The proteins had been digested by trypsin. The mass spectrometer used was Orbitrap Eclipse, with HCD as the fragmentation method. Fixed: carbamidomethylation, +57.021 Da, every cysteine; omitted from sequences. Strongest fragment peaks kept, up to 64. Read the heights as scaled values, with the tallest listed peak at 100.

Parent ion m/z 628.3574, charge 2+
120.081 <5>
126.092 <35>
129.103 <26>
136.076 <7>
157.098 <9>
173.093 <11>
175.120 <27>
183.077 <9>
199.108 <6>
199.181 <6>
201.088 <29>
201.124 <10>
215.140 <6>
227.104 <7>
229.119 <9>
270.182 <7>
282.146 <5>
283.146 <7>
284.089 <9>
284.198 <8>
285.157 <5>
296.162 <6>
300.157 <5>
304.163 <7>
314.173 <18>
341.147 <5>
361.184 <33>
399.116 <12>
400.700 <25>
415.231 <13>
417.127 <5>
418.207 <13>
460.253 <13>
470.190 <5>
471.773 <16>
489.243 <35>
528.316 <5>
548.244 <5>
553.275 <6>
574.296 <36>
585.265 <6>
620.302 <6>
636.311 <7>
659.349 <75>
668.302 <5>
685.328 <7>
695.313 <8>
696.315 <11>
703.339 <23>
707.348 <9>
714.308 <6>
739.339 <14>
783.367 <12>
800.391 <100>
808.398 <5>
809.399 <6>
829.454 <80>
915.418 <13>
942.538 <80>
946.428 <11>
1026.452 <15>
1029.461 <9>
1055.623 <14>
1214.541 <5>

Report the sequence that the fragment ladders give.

Since the precursor at m/z 628.3574 has charge 2+, its neutral mass is 1254.700 Da.

y ions: C-terminus first, starting mass water plus a proton (19.018):
y1 175.120: +156.102 = R
y2 304.163: +129.043 = E
y3 418.207: +114.044 = N
y4 489.243: +71.036 = A
y? 659.349: +170.106 = possibly A + V, or G + L/I
y? 829.454: +170.105 = possibly A + V, or G + L/I
y? 942.538: +113.084 = L/I
y? 1055.623: +113.085 = L/I
Beyond the last y ion, up to the whole peptide (MH+): 200.08 = possibly A + E

b ions, from the N-terminus, starting at a proton (1.007):
b2 201.088: +200.081 = possibly A + E
b3 314.173: +113.085 = L/I

Reading, N- to C-terminus: (200.081 Da)LL(170.105 Da)(170.106 Da)ANER (unresolved stretches are given as masses). Leu and Ile weigh the same, so both are written L.

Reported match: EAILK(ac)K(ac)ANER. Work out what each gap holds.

200.081: EA, 200.080 by calculation
170.105: K(ac), 170.106 by calculation
170.106: K(ac), 170.106 by calculation
Calculated mass 1254.693 Da; observed 1254.700 Da.

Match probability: 90%
Ions assigned:
175.120  y1 +R
304.163  y2 +E
418.207  y3 +N
489.243  y4 +A
659.349  y5 +K(ac)
829.454  y6 +K(ac)
415.231  y6²⁺
942.538  y7 +L
471.773  y7²⁺
1055.623  y8 +I
528.316  y8²⁺
201.088  b2 +EA
314.173  b3 +I
183.077  b2-H2O
296.162  b3-H2O
173.093  a2
284.198  int. LK(ac)
126.092  K(ac)-NH3 immonium